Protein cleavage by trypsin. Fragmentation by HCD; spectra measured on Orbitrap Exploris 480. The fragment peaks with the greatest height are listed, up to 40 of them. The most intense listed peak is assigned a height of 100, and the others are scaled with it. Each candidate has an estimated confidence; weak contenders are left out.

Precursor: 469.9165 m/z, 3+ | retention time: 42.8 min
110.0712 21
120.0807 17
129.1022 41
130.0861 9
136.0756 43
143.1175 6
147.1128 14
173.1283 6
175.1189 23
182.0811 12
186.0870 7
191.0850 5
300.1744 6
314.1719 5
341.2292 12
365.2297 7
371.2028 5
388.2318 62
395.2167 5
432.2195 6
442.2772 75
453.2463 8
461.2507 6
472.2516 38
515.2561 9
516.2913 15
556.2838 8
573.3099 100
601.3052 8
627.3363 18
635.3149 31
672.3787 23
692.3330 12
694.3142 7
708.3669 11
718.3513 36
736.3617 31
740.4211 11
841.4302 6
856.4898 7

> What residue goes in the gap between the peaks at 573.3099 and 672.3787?
Observed 99.0688, residue mass 99.0684, matched to valine (V).

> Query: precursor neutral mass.
Subtract 1.00728 from the m/z and multiply the result by 3: 1406.728 Da.

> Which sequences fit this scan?
#1 TRVDYTVGQNVR, 99%

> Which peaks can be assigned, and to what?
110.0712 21 ?
120.0807 17 ?
129.1022 41 ?
130.0861 9 ?
136.0756 43 imm. Y
143.1175 6 ?
147.1128 14 ?
173.1283 6 ?
175.1189 23 y1
182.0811 12 ?
186.0870 7 internal GQ
191.0850 5 ?
300.1744 6 ?
314.1719 5 ?
341.2292 12 ?
365.2297 7 ?
371.2028 5 y3-NH3
388.2318 62 y3
395.2167 5 ?
432.2195 6 ?
442.2772 75 ?
453.2463 8 ?
461.2507 6 ?
472.2516 38 b4
515.2561 9 ?
516.2913 15 y4
556.2838 8 y5-NH3
573.3099 100 y5
601.3052 8 ?
627.3363 18 ?
635.3149 31 b5
672.3787 23 y6
692.3330 12 ?
694.3142 7 ?
708.3669 11 a6
718.3513 36 b6-H2O
736.3617 31 b6
740.4211 11 ?
841.4302 6 ?
856.4898 7 ?

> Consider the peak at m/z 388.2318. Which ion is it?
The ion observed at m/z 388.2318 is y3. It represents the last 3 residues (NVR), charge 1+.

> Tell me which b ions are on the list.
b4, b5 and b6.

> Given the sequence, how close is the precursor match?
Against the calculated m/z of 469.9162, the error is +0.7 ppm.